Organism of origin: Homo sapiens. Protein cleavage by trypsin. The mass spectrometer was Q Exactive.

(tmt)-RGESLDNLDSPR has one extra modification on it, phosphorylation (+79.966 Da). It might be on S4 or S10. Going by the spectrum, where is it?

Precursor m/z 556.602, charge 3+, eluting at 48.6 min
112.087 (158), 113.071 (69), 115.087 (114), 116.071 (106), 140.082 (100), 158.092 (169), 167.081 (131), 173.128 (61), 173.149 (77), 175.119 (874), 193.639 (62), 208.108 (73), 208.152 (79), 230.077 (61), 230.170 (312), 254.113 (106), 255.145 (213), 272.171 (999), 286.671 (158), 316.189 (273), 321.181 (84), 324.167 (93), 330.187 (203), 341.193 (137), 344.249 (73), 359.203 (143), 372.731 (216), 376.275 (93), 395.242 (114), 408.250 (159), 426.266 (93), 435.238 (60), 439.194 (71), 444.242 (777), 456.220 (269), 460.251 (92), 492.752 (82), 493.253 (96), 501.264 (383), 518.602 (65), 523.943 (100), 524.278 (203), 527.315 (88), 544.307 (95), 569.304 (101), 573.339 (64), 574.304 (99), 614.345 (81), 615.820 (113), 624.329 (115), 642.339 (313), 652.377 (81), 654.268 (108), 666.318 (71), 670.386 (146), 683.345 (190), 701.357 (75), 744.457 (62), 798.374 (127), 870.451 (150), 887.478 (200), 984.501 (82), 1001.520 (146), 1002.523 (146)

A modification at S10 accounts for b4^2 at 330.187, b6^2 at 444.242 and b7^2 at 501.264, whereas one at S4 does not. Modification site S10, peptide (tmt)-RGESLDNLDS(ph)PR.

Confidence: almost certain, 99%
Fragment ions:
y2	272.171
y1	175.119
b6^2	444.242
b7^2	501.264
b4-NH3	642.339
whole tag	230.170
y4-H3PO4	456.220
y2-NH3	255.145
b4^2	330.187
b6	887.478
y6-H3PO4	683.345
y1-NH3	158.092
Imm-R-NH3	112.087
b3^2	286.671
b6-NH3	870.451
b7+i	1002.523
b7	1001.520
y3-H3PO4	341.193
y7-H3PO4	798.374
y5-H3PO4	569.304
prec-H3PO4^3	523.943
b7-NH3^2+i	493.253
b2-NH3	426.266
b4-H2O^2	321.181
b7-NH3^2	492.752
b7-NH3	984.501
b1^2	193.639
int. DN	230.077
b6-H2O^2	435.238